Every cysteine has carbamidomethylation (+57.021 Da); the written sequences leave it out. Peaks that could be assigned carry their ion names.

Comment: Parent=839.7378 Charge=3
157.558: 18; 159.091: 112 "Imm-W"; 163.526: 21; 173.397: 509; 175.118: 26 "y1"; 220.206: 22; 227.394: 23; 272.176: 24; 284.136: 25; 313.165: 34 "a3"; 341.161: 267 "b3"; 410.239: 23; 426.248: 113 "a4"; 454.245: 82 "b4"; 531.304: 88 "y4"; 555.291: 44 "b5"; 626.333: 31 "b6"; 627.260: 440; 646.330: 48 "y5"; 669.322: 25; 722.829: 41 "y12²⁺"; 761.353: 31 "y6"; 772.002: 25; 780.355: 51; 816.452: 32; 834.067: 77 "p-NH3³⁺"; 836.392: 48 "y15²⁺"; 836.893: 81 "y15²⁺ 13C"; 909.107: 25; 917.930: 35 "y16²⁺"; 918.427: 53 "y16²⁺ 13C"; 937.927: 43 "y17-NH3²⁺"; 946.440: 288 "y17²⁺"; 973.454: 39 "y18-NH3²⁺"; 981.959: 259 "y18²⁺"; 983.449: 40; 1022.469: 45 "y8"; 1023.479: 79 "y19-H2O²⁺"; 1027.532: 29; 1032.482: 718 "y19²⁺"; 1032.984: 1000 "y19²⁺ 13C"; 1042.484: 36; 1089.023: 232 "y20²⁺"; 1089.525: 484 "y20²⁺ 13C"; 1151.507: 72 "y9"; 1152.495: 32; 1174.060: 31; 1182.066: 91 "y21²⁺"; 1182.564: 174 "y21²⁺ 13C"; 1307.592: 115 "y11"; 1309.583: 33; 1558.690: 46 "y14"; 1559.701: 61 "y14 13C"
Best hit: GPWITAGYLGGHGVENFDDGWLR (0.99)
Theoretical neutral mass: 2516.1873 Da; Precursor error: +1.7 ppm; Cleavages seen: 16 of 22

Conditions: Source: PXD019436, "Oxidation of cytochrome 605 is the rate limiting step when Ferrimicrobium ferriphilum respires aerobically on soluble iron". Organism(s): Ferrimicrobium acidiphilum DSM 19497. Sample conditions: run type: fraction series; strain: DSM 19497; material: cells; fraction: basic reverse phase fraction 02. Proteins were digested with trypsin. Instrument = Orbitrap Fusion; fragmentation = HCD.